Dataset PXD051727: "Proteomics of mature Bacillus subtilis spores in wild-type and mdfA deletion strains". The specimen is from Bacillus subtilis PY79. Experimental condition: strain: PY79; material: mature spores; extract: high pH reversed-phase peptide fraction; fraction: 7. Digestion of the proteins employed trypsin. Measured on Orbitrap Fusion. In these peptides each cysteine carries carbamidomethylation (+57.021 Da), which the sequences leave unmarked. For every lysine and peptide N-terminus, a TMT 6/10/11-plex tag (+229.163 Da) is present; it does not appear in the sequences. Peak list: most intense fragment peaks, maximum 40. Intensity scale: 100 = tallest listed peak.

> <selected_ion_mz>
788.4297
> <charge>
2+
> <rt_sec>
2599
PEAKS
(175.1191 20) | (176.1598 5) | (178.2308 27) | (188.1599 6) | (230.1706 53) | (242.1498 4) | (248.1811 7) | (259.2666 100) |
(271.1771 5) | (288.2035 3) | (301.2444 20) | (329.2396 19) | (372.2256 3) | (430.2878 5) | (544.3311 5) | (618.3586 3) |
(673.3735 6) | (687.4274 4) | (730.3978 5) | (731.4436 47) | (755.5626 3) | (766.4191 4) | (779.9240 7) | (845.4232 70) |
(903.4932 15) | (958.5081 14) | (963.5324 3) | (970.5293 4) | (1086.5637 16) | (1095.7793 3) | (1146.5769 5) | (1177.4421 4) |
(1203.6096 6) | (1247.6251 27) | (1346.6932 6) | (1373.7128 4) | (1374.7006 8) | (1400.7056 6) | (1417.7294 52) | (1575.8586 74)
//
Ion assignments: y1 = 175.12; y2 = 288.20; y5 = 618.36; y6 = 731.44; y8 = 903.49; y10 = 1146.58; y11 = 1247.63; b1 = 329.24; b2 = 430.29; b3 = 544.33; b4 = 673.37; b5 = 730.40; b6 = 845.42; b7 = 958.51; b8 = 1086.56; y2-NH3 = 271.18; y3-NH3 = 372.23; a1 = 301.24; parent-NH3^2+ = 779.92; parent = 1575.86; internal-IQ = 242.15; intact tag = 230.17
Best hit: VTNEGDIQTTLR
Probability: 0.99
PTMs: only the fixed ones; Calculated monoisotopic mass: 1574.8467 Da; Matched intensity: 63%; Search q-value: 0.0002